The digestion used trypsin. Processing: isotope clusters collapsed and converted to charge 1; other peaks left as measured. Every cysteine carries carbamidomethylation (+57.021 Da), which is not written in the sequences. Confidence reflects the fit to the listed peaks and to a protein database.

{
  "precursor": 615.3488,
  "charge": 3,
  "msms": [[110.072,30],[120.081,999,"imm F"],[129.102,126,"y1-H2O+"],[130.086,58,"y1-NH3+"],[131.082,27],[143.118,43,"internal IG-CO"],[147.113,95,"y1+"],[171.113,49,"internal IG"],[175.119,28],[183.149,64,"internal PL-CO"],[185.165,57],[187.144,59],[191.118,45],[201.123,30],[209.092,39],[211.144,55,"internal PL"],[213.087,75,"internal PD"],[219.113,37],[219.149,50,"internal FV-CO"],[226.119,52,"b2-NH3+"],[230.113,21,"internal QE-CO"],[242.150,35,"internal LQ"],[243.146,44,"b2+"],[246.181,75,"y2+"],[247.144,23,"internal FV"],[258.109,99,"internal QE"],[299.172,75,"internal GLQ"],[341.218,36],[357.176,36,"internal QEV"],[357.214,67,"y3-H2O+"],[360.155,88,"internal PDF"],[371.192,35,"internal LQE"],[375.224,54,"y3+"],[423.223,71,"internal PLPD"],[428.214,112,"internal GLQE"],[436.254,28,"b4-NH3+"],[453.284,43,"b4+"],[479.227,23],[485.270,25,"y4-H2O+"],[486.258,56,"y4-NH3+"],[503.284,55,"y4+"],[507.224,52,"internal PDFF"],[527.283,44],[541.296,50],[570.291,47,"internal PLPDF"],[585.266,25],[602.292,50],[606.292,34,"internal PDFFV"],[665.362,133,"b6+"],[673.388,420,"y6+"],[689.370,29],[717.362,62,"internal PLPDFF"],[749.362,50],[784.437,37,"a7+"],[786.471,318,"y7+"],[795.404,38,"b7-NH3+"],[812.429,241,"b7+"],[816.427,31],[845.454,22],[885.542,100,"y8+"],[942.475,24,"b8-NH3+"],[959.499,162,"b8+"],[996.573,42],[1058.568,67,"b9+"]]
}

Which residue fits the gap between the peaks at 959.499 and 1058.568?
The step is 99.069; valine (V) has residue mass 99.068 and matches it.

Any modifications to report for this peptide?
No, none to report.

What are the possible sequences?
NKPLPDFFVIGLQEVK
Confidence in the match: 99%

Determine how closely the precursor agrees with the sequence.
Theoretical m/z = 615.3487, thus error = +0.1 ppm.

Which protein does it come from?
Inositol polyphosphate 5-phosphatase K isoform X1 (LOC118269157, A0A9R0EKN6, Spodoptera frugiperda), residues 35 to 50; it is shared, with other genes numbering 1.